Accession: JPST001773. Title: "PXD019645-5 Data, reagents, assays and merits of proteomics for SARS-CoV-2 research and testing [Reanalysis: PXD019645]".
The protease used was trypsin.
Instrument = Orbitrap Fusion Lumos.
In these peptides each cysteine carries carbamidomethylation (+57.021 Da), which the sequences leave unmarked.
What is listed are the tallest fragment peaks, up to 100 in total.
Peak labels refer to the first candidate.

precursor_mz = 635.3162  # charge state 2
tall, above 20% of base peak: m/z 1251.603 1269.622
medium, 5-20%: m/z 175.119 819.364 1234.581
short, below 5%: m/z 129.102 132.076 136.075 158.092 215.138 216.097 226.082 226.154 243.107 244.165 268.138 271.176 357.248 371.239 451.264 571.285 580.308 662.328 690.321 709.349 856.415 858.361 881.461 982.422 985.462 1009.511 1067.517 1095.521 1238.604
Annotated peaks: 136.075 immonium Y, 158.092 y1-NH3+, 175.119 y1+, 268.138 b2-NH3+, 271.176 y2-NH3+, 451.264 y3+, 571.285 y8++, 580.308 y4+, 662.328 a5+, 690.321 b5+, 709.349 y5+, 819.364 b6+, 856.415 y6+, 982.422 b7+, 985.462 y7+, 1067.517 a8+, 1095.521 b8+, 1269.622 prec+
Ranked matches:
- QREFEEYIR, 99%
Modifications: none; Matched intensity: 67%; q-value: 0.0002; Precursor neutral mass: 1268.618 Da